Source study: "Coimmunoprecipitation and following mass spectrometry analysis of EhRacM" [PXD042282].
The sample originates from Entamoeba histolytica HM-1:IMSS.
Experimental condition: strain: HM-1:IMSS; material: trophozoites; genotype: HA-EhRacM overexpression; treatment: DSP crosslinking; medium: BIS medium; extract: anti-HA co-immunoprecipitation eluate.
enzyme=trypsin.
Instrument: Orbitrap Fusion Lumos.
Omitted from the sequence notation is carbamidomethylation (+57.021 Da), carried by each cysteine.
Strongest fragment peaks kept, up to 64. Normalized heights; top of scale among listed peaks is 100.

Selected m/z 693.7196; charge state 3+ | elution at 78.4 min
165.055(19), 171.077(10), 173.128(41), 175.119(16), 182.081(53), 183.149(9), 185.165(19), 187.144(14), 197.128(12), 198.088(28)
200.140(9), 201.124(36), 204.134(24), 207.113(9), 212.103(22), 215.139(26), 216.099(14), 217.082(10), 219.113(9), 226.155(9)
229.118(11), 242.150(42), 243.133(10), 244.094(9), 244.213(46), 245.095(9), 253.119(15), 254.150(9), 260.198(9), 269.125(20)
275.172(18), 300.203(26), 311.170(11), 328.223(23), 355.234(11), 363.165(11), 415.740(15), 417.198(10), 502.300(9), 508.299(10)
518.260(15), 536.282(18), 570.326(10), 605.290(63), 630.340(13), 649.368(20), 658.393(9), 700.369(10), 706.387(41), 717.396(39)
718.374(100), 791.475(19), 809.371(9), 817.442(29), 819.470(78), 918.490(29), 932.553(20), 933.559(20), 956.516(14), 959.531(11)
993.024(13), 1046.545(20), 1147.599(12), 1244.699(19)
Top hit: GILHDIGIITGATVISNEAGK (firm)
Mods: none
Formula: C91H155N25O30
Bond coverage: 13 of 20
Residues the ladder does not order: G1-D5, G11-A12, N17-E18, G20-K21
Marked peaks:
165.055(19) [?], 171.077(10) [?], 173.128(41) [?], 175.119(16) [?], 182.081(53) [?], 183.149(9) [?], 185.165(19) [?], 187.144(14) [?], 197.128(12) [?], 198.088(28) [?]
200.140(9) [?], 201.124(36) [?], 204.134(24) [y(2)], 207.113(9) [?], 212.103(22) [?], 215.139(26) [?], 216.099(14) [?], 217.082(10) [?], 219.113(9) [?], 226.155(9) [?]
229.118(11) [?], 242.150(42) [?], 243.133(10) [?], 244.094(9) [?], 244.213(46) [?], 245.095(9) [?], 253.119(15) [?], 254.150(9) [?], 260.198(9) [?], 269.125(20) [?]
275.172(18) [y(3)], 300.203(26) [?], 311.170(11) [?], 328.223(23) [internal-IIT], 355.234(11) [?], 363.165(11) [?], 415.740(15) [?], 417.198(10) [?], 502.300(9) [?], 508.299(10) [b(10)-H2O++]
518.260(15) [y(5)], 536.282(18) [b(5)], 570.326(10) [?], 605.290(63) [y(6)], 630.340(13) [?], 649.368(20) [b(6)], 658.393(9) [?], 700.369(10) [y(7)-H2O], 706.387(41) [b(7)], 717.396(39) [?]
718.374(100) [y(7)], 791.475(19) [a(8)], 809.371(9) [?], 817.442(29) [y(8)], 819.470(78) [b(8)], 918.490(29) [y(9)], 932.553(20) [b(9)], 933.559(20) [b(9) iso1], 956.516(14) [?], 959.531(11) [?]
993.024(13) [?], 1046.545(20) [y(11)], 1147.599(12) [y(12)], 1244.699(19) [b(13)-H2O]